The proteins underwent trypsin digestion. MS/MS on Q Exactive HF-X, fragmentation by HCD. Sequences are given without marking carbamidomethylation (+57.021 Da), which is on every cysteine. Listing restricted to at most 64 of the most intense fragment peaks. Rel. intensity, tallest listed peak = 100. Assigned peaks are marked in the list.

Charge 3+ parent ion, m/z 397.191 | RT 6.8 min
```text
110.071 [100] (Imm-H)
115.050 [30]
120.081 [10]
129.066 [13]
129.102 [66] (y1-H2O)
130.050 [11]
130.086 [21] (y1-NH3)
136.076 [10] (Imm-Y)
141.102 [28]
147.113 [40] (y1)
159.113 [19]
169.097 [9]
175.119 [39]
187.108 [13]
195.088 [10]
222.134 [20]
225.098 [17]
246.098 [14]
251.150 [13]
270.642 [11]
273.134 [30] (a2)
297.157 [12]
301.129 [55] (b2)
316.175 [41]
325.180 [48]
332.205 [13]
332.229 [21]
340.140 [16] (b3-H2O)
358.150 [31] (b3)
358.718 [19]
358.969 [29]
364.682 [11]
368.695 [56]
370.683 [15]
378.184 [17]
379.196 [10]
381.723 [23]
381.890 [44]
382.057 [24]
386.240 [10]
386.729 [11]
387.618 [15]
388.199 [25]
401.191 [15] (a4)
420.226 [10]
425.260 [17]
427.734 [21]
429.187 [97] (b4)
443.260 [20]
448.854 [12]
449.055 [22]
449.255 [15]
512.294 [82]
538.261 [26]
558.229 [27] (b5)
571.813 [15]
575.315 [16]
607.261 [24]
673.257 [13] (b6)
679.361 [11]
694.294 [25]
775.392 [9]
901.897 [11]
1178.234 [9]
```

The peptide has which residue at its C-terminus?
Lysine (K).

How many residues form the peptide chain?
Peptide length = 9 residues.

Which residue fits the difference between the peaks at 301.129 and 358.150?
Observed 57.021, residue mass 57.021, matched to glycine (G).

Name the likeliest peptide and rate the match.
HYGAEDQK(+114.04)K
P(correct): 99%